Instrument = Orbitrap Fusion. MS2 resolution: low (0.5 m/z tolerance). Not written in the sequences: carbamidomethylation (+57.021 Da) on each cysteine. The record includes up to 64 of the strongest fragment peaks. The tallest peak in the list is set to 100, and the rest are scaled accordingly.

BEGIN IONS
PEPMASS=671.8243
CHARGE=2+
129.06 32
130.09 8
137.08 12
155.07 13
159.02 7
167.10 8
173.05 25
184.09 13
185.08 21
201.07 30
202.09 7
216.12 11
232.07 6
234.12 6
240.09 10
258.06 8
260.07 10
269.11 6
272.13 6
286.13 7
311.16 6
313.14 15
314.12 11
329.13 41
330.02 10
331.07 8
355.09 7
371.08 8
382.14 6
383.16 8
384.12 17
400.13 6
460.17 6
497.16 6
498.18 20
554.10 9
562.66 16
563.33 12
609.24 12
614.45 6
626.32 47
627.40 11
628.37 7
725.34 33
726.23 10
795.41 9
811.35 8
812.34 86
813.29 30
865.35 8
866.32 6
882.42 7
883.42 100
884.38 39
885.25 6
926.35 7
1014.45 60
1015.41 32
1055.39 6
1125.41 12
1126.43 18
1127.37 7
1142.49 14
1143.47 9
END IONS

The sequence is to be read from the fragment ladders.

A neutral mass of 1341.634 Da follows from the precursor at m/z 671.8243 with charge 2+.

y series read C-terminus first; origin at water plus a proton (19.018):
y? 185.08: +166.06 = an unassigned stretch
y? 313.14: +128.06 = K/Q
y? 384.12: +70.98 = A
y? 498.18: +114.06 = N
y? 626.32: +128.14 = K/Q
y? 725.34: +99.02 = V
y? 812.34: +87.00 = S
y? 883.42: +71.08 = A
y? 1014.45: +131.03 = M
y? 1142.49: +128.04 = K/Q
Final y -> MH+: 200.15 = perhaps A + E, or L/I + S, or T + V (order unknown)

b ions: N-terminus first, starting mass one proton (1.007):
b2 201.07: +200.06 = perhaps A + E, or L/I + S, or T + V (order unknown)
b3 329.13: +128.06 = K/Q
b4 460.17: +131.04 = M

Combined: (200.06 Da)(K/Q)MASV(K/Q)NA(K/Q)(166.06 Da). These steps give only the mass of each gap.

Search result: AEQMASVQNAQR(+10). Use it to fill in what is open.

- AE: calculated 200.080, observed 200.06
- R(+10): calculated 166.109, observed 166.06
Total: 1341.633 Da calculated, 1341.634 Da from the precursor.

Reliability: high, 99%
Peak identities: y1-H2O at 167.10, a2 at 173.05, y1 at 185.08, b2 at 201.07, b3-H2O at 311.16, y2 at 313.14, b3 at 329.13, y3 at 384.12, b4 at 460.17, y4 at 498.18, y5-NH3 at 609.24, y5 at 626.32, y5 M+1 at 627.40, y6 at 725.34, y6 M+1 at 726.23, y7-NH3 at 795.41, y7 at 812.34, y7 M+1 at 813.29, y8-H2O at 865.35, y8 at 883.42, y8 M+1 at 884.38, y9 at 1014.45, y9 M+1 at 1015.41, y10-NH3 at 1125.41, y10 at 1142.49, y10 M+1 at 1143.47